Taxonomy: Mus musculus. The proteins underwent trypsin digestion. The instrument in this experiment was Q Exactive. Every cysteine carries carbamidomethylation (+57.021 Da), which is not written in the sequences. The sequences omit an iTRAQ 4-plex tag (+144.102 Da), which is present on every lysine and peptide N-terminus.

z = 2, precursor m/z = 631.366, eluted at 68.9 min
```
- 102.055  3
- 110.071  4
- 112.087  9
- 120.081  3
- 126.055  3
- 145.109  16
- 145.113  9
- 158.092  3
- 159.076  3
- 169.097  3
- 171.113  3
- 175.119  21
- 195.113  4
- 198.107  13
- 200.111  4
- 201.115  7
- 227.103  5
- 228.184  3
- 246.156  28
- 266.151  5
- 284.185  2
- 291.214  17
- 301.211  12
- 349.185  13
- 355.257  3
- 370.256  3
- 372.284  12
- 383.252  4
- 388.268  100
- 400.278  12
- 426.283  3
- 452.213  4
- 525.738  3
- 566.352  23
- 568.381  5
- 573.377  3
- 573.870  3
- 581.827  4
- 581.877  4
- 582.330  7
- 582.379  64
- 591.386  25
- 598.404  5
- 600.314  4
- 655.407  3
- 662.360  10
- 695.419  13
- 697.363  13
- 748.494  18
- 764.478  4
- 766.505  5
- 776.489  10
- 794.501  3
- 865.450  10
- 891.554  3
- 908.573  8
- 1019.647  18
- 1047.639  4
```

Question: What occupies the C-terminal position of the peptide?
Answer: Lysine, symbol K.

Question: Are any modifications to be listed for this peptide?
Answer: Yes. Mods: phosphorylation on S4.

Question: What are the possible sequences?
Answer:
#1 RVPS[+79.9663]PLPK | high, 99%

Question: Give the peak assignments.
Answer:
- 388.268: y2
- 582.379: parent-H3PO4^2
- 566.352: b4-H3PO4
- 291.214: y1
- 145.109: tag ion
- 301.211: b1
- 400.278: b2
- 372.284: a2
- 776.489: b6-H3PO4
- 112.087: imm(R-NH3)
- 598.404: y4
- 383.252: b2-NH3
- 764.478: y6-H3PO4
- 370.256: y2-H2O

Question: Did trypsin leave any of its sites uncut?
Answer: Missed sites: 1, after R1.

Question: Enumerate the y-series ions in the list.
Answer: y1, y2 and y4.